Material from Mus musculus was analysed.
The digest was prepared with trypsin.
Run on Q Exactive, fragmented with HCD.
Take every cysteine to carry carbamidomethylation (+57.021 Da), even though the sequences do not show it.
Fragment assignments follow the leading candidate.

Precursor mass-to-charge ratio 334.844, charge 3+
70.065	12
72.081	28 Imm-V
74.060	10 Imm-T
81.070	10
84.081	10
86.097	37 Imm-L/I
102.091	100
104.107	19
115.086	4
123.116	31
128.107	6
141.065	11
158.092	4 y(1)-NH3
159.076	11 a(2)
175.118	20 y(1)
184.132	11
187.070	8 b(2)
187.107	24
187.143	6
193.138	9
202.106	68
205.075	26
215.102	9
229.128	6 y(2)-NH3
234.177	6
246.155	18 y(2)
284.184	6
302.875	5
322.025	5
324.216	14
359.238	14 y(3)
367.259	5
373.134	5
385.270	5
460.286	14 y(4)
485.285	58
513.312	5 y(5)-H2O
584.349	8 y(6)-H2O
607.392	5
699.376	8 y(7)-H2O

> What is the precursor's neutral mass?
1001.510 Da, obtained as 3 × (m/z − 1.00728).

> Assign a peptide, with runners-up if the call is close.
ADVDAATLAR (99%)

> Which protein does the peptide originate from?
Desmin (Des, P31001), residues 212 to 221.

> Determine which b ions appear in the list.
b2.

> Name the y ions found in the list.
y1, y2, y3 and y4.

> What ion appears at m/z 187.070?
The identity of the m/z 187.070 peak is b(2): the first 2 residues (AD), charge 1+.